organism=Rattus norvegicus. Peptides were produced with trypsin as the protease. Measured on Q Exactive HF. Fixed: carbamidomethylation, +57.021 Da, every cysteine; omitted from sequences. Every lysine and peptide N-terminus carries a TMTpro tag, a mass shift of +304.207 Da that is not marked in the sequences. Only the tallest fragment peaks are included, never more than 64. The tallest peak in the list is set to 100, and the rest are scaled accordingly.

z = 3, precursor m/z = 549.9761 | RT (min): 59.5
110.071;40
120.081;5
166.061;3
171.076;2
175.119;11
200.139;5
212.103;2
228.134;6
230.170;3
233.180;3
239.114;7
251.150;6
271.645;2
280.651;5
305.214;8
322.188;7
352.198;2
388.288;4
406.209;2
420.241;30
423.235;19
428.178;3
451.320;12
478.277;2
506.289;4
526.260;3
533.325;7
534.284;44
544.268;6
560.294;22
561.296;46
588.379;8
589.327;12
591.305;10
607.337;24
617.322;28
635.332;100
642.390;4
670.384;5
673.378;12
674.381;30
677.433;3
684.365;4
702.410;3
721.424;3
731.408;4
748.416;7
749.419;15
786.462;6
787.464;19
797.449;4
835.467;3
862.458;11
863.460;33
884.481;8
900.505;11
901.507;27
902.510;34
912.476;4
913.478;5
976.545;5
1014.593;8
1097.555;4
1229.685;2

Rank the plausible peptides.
{"DNTINLIHTFR": 0.99}

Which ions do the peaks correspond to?
110.071 imm H, 120.081 imm F, 175.119 y1, 200.139 internal IN-CO, 228.134 internal IN, 239.114 internal HT, 251.150 internal IH, 271.645 y4-H2O(2+), 280.651 y4(2+), 305.214 tag ion, 322.188 y2, 352.198 internal IHT, 406.209 y3-NH3, 420.241 b1, 423.235 y3, 478.277 internal NLIH, 506.289 a2, 534.284 b2, 560.294 y4, 607.337 a3, 617.322 b3-H2O, 635.332 b3, 673.378 y5, 748.416 b4, 786.462 y6, 862.458 b5, 900.505 y7

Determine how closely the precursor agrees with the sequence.
The deviation from the calculated m/z of 549.9761 is 0.0 ppm.

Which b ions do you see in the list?
b1, b2, b3, b4 and b5.

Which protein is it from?
Actin-related protein 2/3 complex subunit 2 (Arpc2, P85970), residues 238 to 248.

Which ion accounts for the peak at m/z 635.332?
For m/z 635.332, the assignment is b3: the first 3 residues (DNT), charge 1+.